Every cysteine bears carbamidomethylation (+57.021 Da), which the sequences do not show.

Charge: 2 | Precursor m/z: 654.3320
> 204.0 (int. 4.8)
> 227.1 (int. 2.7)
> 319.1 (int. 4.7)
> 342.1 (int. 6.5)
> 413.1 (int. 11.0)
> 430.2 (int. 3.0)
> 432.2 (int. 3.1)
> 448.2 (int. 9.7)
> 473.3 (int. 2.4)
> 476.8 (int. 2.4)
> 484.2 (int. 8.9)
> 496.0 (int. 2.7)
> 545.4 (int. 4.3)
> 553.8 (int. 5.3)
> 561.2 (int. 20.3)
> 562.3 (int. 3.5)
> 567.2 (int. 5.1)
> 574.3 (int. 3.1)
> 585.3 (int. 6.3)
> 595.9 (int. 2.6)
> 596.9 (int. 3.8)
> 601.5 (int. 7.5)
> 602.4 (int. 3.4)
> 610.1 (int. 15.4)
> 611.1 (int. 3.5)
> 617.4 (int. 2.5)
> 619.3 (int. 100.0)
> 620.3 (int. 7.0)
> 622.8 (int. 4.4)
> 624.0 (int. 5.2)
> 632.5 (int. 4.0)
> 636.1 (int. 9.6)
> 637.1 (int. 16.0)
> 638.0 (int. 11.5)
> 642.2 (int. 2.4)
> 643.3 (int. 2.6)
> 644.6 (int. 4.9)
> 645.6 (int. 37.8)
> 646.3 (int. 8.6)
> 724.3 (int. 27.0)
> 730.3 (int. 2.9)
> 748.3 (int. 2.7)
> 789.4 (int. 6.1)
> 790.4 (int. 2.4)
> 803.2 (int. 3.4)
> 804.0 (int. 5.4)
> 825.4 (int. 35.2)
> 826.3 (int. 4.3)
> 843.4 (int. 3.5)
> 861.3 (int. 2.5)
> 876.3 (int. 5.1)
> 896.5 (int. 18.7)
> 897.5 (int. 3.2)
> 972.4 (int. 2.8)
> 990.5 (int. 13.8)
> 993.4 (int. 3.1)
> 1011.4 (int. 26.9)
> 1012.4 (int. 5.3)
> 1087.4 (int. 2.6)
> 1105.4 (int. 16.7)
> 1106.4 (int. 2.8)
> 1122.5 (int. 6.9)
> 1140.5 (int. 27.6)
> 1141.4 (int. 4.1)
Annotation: 574.3 (y6), 789.4 (y9 +GSA), 990.5 (y11 +NS), 619.3 (y13(2+) +FV), 972.4 (y11-18), 646.3 (b7-17), 645.6 (precursor-18(2+)), 790.4 (y9 13C)
Peptide call: AFVNSGSAAAGIDK
Certainty: 99%
Molecular formula: C56H90N16O20
Monoisotopic mass: 1306.6517 Da
Precursor error: -1.7 ppm
Matched intensity: 29%
Neutral mass: 1306.649 Da

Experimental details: The proteins had been digested by trypsin. Fragmentation was carried out by CID. The fragment scans are low resolution (about ±0.5 m/z).